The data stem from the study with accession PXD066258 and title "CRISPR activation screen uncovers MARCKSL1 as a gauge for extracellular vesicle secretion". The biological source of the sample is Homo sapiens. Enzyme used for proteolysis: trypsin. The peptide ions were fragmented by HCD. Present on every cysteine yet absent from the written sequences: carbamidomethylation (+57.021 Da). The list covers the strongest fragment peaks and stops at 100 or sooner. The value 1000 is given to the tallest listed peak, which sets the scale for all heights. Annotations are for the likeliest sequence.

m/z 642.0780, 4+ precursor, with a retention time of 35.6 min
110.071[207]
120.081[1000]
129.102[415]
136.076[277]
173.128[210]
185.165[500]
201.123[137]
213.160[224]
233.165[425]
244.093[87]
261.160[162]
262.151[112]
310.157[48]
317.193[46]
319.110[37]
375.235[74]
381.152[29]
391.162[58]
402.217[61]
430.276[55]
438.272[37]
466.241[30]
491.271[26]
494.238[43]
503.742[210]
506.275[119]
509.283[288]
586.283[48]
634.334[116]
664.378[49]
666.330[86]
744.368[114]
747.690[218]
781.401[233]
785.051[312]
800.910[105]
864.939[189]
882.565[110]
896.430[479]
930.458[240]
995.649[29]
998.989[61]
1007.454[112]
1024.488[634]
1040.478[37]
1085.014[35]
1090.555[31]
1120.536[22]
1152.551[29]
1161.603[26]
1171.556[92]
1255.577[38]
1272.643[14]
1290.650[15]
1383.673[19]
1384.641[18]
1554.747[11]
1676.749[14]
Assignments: {"y12 2+": 744.37, "y13 2+ +L": 800.91, "y14 2+ +Q": 864.94, "y15 2+ +M": 930.46, "y16 2+ +H": 998.99, "y16 3+": 666.33, "y18 2+ +GD": 1085.01, "y19 2+ +A": 1120.54, "y20 3+ +L": 785.05, "b2 +IV": 213.16, "y8-NH3": 1040.48, "y11-NH3": 1383.67, "a2": 185.17, "internal-LS-CO": 173.13, "internal-LS": 201.12, "internal-AGD": 244.09, "internal-AGDH": 381.15, "imm H": 110.07, "imm F": 120.08, "imm Y": 136.08}
Candidates, best first:
1) IVLAGDHMQLSPFVYSEFARER (high)
PTMs: none; Cleavages seen: 8 of 21; From protein: Probable helicase with zinc finger domain (HELZ, P42694); Taxon: Homo sapiens; Residues whose order the peaks leave open: I1-V2, G5-D6, S11-R22